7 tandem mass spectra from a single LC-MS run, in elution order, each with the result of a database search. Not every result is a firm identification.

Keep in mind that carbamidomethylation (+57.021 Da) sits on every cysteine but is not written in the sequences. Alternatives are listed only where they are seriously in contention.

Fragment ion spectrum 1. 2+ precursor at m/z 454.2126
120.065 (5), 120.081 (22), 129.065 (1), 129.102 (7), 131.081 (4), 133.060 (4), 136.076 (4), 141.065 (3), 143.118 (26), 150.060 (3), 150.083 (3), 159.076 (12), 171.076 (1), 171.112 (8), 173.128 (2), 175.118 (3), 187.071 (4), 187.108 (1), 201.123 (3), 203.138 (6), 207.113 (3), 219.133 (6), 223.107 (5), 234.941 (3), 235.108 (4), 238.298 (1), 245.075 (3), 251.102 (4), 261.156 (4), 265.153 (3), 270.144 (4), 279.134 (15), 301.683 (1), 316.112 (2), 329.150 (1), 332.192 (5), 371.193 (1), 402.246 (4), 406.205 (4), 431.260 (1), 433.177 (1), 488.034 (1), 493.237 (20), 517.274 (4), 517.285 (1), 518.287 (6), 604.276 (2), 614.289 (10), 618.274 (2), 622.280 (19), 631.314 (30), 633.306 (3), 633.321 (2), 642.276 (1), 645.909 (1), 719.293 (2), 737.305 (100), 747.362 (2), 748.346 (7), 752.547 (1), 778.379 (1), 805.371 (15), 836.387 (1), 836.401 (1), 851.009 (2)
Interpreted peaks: [(261.16, "y2 +NK"), (332.19, "y3 +A"), (431.26, "y4 +V"), (518.29, "y5 +S"), (633.32, "y6 +D"), (748.35, "y7 +D"), (805.37, "y8 +G"), (159.08, "b2 +TG"), (129.10, "y1-H2O"), (141.07, "b2-H2O"), (131.08, "a2")]
Possible peptides:
#1 TGDDSVANK with an M+1 precursor [fairly confident]
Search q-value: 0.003

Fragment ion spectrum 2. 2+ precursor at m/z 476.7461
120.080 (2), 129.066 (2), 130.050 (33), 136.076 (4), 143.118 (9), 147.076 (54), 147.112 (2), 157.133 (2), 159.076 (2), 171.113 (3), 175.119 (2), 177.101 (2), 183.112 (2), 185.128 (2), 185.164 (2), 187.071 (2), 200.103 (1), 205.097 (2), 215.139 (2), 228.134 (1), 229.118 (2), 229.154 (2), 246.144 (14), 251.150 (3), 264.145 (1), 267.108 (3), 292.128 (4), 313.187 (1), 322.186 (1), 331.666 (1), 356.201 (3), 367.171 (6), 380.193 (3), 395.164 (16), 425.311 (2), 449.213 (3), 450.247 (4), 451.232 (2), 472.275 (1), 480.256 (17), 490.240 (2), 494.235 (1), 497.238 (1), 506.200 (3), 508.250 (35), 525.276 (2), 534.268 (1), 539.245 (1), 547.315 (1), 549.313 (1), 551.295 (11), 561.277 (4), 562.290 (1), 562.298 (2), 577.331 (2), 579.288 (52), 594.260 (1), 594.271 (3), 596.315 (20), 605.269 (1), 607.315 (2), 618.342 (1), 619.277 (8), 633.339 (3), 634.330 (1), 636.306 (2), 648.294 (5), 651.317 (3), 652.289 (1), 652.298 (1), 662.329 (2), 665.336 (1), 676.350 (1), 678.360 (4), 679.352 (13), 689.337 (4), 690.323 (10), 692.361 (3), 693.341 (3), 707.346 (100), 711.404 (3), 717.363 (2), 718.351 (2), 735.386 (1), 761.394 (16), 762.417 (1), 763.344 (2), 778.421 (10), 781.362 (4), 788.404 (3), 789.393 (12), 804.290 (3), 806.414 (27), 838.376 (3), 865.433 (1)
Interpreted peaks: [(147.08, "y1 +Q"), (246.14, "y2 +V"), (129.07, "b2 +GA"), (395.16, "b4 +EH"), (508.25, "b5 +L"), (579.29, "b6 +A"), (707.35, "b7 +Q"), (806.41, "b8 +V"), (130.05, "y1-NH3"), (228.13, "y2-H2O"), (229.12, "y2-NH3"), (678.36, "y6-NH3"), (490.24, "b5-H2O"), (561.28, "b6-H2O"), (689.34, "b7-H2O"), (690.32, "b7-NH3"), (788.40, "b8-H2O"), (789.39, "b8-NH3"), (367.17, "a4"), (480.26, "a5"), (551.30, "a6"), (679.35, "a7"), (778.42, "a8"), (157.13, "LA-CO internal"), (185.13, "LA internal"), (200.10, "AQ internal"), (251.15, "HL internal"), (267.11, "EH internal"), (313.19, "LAQ internal"), (322.19, "HLA internal"), (380.19, "EHL internal"), (450.25, "HLAQ internal"), (451.23, "AEHL internal")]
Possible peptides:
#1 GAEHLAQVQ [confident]
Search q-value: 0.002
Peptide ends: one end was not made by the enzyme

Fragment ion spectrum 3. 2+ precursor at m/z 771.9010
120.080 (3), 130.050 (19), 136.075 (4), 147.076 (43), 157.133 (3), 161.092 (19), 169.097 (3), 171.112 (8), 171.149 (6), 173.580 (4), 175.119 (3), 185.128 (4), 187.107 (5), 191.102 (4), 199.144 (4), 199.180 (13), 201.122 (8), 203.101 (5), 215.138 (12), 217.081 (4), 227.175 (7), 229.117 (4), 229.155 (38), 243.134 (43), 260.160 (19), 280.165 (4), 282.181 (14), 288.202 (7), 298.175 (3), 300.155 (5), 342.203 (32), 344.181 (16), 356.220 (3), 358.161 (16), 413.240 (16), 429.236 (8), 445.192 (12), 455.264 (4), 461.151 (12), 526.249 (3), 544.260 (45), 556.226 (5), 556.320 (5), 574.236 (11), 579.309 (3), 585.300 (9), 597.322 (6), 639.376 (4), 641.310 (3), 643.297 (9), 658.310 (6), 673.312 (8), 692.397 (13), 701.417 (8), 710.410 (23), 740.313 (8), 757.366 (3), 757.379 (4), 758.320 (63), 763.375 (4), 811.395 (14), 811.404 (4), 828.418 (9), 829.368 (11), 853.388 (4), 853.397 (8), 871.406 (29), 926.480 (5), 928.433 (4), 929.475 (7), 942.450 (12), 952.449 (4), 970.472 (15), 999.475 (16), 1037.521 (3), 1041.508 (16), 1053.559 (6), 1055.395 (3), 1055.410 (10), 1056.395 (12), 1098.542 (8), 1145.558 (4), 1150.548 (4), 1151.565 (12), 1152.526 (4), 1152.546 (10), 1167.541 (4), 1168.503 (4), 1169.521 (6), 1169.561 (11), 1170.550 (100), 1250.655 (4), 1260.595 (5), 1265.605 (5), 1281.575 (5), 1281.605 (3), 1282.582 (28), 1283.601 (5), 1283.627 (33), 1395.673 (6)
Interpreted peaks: [(161.09, "y2 +AA"), (260.16, "y3 +V"), (243.13, "b2 +IE"), (342.20, "b3 +V"), (413.24, "b4 +A"), (597.32, "b6 +PS"), (710.41, "b7 +I"), (926.48, "b9 +SE"), (1170.55, "b11 +ED"), (1283.63, "b12 +L"), (579.31, "b6-H2O"), (692.40, "b7-H2O"), (1037.52, "b10-H2O"), (1152.55, "b11-H2O"), (215.14, "a2"), (280.17, "PSI-H2O internal"), (298.18, "PSI internal"), (300.16, "EVA internal"), (358.16, "EDL internal"), (461.15, "SEED internal"), (643.30, "PSISEE internal")]
Possible peptides:
#1 IEVAPSISEEDLVAA [confident]
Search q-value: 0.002
Protein: Leucine--tRNA ligase (leuS, A0A0V8RSV4)
Peptide ends: one end was not made by the enzyme

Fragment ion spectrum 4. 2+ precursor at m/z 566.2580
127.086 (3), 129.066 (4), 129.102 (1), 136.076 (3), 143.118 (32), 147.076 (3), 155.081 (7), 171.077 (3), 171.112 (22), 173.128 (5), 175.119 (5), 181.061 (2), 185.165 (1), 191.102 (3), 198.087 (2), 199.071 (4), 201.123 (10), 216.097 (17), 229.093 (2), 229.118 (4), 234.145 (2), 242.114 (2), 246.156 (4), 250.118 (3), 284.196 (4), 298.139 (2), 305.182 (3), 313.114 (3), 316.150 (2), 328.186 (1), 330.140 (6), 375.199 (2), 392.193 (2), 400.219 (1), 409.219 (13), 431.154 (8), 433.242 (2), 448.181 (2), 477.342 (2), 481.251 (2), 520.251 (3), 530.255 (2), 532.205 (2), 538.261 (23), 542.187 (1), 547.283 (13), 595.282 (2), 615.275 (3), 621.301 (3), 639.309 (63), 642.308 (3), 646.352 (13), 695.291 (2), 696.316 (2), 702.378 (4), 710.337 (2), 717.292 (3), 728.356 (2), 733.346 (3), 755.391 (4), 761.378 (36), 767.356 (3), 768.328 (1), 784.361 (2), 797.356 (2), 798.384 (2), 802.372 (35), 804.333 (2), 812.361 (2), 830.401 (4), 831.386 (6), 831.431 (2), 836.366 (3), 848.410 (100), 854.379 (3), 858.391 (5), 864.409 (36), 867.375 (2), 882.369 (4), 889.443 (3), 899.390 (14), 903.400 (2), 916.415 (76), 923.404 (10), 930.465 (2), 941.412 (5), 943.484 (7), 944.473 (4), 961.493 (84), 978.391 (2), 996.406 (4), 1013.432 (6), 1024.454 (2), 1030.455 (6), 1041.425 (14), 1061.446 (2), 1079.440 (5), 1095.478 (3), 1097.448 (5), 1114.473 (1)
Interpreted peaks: [(175.12, "y1 +R"), (246.16, "y2 +A"), (409.22, "y3 +Y"), (538.26, "y4 +E"), (639.31, "y5 +T"), (802.37, "y6 +Y"), (916.42, "y7 +N"), (1030.46, "y8 +N"), (216.10, "b2 +TN"), (330.14, "b3 +N"), (392.19, "y3-NH3"), (520.25, "y4-H2O"), (621.30, "y5-H2O"), (784.36, "y6-H2O"), (899.39, "y7-NH3"), (1013.43, "y8-NH3"), (198.09, "b2-H2O"), (199.07, "b2-NH3"), (313.11, "b3-NH3"), (136.08, "Y immonium")]
Possible peptides:
#1 TNNYTEYAR [confident]
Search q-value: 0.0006
Peptide ends: one end was not made by the enzyme

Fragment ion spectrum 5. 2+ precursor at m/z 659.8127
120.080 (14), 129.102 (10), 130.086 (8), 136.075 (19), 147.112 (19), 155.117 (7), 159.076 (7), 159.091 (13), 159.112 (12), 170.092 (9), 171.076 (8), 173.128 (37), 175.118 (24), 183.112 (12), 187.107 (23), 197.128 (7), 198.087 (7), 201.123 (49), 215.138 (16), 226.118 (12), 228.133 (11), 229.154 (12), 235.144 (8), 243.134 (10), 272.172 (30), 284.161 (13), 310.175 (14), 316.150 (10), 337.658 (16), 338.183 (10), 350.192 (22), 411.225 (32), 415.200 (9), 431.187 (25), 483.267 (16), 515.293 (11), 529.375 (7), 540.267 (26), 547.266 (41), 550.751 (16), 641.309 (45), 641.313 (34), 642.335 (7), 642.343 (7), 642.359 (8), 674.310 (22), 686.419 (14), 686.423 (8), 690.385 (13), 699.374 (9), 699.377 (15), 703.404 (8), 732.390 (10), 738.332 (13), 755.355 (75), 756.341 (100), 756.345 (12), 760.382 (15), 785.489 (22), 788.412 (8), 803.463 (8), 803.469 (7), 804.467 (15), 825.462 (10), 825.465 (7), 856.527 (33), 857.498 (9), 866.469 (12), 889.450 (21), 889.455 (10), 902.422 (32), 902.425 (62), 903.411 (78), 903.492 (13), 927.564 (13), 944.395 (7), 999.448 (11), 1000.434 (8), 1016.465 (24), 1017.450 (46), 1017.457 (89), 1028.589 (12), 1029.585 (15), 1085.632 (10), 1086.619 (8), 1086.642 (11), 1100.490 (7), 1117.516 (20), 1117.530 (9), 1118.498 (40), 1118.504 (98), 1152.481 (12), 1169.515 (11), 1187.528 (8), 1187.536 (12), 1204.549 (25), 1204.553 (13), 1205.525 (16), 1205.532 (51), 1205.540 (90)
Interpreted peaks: [(147.11, "y1 +K"), (310.18, "y2 +Y"), (411.23, "y3 +T"), (540.27, "y4 +E"), (641.31, "y5 +T"), (755.36, "y6 +N"), (902.43, "y7 +F"), (1017.45, "y8 +N(+0.98)"), (1118.50, "y9 +T"), (1205.53, "y10 +S"), (201.12, "b2 +IS"), (129.10, "y1-H2O"), (130.09, "y1-NH3"), (738.33, "y6-NH3"), (999.45, "y8-H2O"), (1100.49, "y9-H2O"), (550.75, "y9-H2O²⁺"), (1187.53, "y10-H2O"), (183.11, "b2-H2O"), (284.16, "b3-H2O"), (173.13, "a2"), (120.08, "F immonium"), (136.08, "Y immonium")]
Possible peptides:
#1 ISTN(+0.98)FNTETYK [tentative]
#2 ISTNFN(+0.98)TETYK [doubtful]

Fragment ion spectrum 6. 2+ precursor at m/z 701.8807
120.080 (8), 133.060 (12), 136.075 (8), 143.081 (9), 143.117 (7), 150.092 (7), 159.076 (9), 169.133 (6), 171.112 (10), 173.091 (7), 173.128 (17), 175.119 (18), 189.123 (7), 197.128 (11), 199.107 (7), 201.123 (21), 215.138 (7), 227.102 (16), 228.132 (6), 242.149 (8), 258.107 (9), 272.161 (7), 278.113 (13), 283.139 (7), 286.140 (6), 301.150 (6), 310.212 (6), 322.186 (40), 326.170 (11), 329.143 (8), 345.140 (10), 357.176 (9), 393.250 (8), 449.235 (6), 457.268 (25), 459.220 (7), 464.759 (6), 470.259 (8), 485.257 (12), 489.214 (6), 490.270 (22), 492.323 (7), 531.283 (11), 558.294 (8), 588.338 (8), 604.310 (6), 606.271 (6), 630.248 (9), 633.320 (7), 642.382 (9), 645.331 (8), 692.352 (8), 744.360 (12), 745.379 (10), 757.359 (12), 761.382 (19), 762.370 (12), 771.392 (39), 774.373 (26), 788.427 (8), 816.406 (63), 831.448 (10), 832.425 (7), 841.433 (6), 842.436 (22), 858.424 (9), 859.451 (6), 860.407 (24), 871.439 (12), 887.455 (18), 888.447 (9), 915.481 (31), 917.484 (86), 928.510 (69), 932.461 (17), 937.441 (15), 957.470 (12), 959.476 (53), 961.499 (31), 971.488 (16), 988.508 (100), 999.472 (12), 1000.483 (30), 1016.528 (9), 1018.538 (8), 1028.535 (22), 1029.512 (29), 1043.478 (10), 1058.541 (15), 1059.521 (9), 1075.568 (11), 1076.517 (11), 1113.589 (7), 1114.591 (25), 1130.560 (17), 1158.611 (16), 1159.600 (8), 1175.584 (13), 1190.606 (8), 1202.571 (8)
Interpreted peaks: [(175.12, "y1 +R"), (531.28, "y4 +VEQ"), (645.33, "y5 +N"), (774.37, "y6 +E"), (887.46, "y7 +I"), (988.51, "y8 +T"), (1158.61, "y10 +GI"), (143.08, "b2 +AA"), (301.15, "b4 +TG"), (871.44, "b9"), (757.36, "y6-NH3"), (971.49, "y8-NH3"), (283.14, "b4-H2O"), (692.35, "precursor-H2O²⁺")]
Possible peptides:
#1 AATGITIENVEQR with an M+1 precursor [fairly confident]
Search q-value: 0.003

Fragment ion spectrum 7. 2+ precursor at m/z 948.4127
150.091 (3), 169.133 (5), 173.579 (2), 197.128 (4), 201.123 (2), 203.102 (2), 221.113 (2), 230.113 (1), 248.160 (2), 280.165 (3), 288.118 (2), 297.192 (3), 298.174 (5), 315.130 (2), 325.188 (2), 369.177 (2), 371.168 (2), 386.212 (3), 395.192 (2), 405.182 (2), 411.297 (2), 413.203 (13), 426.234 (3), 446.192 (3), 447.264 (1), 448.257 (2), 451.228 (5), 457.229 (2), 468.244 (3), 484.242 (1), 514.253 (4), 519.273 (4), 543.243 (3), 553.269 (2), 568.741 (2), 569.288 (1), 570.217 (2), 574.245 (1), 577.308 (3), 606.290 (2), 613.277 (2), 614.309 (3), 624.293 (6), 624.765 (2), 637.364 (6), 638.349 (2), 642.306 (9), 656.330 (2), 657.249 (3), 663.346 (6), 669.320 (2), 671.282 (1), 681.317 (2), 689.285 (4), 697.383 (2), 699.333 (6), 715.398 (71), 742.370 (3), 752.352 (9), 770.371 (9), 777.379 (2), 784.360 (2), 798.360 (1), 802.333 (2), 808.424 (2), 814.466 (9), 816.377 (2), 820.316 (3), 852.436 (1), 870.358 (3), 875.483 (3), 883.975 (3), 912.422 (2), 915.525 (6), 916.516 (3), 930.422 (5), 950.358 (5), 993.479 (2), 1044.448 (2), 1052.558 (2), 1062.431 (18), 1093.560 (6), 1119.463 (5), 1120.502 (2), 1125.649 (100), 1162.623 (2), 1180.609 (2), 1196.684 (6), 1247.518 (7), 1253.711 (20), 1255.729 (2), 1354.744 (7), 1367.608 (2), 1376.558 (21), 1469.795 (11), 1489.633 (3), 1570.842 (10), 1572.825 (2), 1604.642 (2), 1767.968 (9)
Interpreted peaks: [(221.11, "y2 +TT"), (570.22, "b5"), (657.25, "b6 +S"), (820.32, "b7 +Y"), (1062.43, "b9 +EL"), (1119.46, "b10 +G"), (1247.52, "b11 +Q"), (1376.56, "b12 +E"), (1489.63, "b13 +L"), (1604.64, "b14 +D"), (203.10, "y2-H2O"), (816.38, "y8-H2O"), (1044.45, "b9-H2O")]
Possible peptides:
#1 TSEHDSYELGQELDATT [fairly confident]
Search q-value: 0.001
Protein: Large ribosomal subunit protein uL3 (rplC, A0A0V8RY32)
Peptide ends: one end was not made by the enzyme

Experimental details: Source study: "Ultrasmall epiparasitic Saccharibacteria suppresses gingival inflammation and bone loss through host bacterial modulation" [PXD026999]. Sample species: Schaalia odontolytica. The study asks how association with the ultrasmall epibiont Saccharibacteria (TM7) changes its host bacterium Schaalia odontolytica XH001 and its ability to induce periodontal inflammation. Cell wall proteomes of XH001 cultures with and without the TM7 epibiont (5 biological replicates each) were compared by nanoLC-MS/MS. Recorded for this sample: material: cell wall; medium: brain heart infusion (BHI) broth; time: 24 h growth; extract: mutanolysin-released cell wall proteins. The peptides come from proteins digested with trypsin. Instrument | Orbitrap Fusion.